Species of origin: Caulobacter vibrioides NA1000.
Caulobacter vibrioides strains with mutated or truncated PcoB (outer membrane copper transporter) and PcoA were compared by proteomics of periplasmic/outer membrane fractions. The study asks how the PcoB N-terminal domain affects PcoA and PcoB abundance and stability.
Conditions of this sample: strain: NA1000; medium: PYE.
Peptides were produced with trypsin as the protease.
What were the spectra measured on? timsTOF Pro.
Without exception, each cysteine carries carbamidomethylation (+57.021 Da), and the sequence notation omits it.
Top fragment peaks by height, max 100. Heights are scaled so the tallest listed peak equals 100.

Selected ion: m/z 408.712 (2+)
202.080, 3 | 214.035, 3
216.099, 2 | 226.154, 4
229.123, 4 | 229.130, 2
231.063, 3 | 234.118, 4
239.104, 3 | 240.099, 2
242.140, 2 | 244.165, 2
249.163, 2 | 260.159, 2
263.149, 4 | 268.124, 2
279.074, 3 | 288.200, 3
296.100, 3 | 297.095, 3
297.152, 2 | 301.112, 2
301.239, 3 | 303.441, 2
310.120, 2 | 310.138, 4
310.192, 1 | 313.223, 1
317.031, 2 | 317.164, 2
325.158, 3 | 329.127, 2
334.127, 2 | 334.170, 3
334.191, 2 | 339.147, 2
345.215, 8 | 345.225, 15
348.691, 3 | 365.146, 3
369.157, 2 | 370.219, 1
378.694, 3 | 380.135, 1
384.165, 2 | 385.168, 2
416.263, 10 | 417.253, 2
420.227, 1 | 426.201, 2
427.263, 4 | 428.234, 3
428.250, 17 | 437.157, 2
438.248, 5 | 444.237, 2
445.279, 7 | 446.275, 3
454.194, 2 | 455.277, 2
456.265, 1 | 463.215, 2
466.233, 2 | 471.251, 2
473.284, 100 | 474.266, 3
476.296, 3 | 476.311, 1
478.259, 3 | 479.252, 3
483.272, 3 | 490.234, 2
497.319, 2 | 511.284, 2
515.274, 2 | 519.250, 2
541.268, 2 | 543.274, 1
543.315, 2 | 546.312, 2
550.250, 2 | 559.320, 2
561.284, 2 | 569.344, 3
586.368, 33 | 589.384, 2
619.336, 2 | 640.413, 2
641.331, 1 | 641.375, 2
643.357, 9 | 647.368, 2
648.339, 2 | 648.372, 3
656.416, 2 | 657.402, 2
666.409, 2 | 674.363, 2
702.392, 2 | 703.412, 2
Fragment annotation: y3 +VAR (345.23); y4 +A (416.26); y5 +G (473.28); y6 +L (586.37); b2 +DD (231.06); y2-NH3 (229.13); y6-NH3 (569.34); b5-H2O (454.19)
Suggested sequence: DDLGAVAR
Estimated probability: 95%
Modifications: none
Formula: C33H57N11O13
Calculated monoisotopic mass: 815.4137 Da
Bonds covered: 4 of 7
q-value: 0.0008
Protein's organism: Caulobacter vibrioides
Measured neutral mass: 815.409 Da
Residues whose order the peaks leave open: V6-R8